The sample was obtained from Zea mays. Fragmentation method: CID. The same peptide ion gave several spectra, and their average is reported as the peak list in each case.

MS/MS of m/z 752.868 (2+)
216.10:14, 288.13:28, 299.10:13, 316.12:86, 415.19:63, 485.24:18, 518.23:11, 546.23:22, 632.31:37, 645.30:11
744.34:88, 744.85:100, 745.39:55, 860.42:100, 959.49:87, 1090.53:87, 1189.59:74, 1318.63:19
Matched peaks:
* 485.24 = y3 +FYR
* 632.31 = y4 +F
* 745.39 = y5 +L
* 860.42 = y6 +D
* 959.49 = y7 +V
* 1090.53 = y8 +M
* 1189.59 = y9 +V
* 1318.63 = y10 +E
* 316.12 = b2 +WE
* 415.19 = b3 +V
* 546.23 = b4 +M
* 645.30 = b5 +V
* 288.13 = a2
* 518.23 = a4
* 744.34 = precursor-NH3(2+)
* 744.85 = precursor-NH3(2+) 13C
Hits: {"WEVMVDLFFYR": "confident"}
Mods: none; Chemical formula: C74H101N15O17S; Explained intensity: 97%; Bonds covered: 8 of 10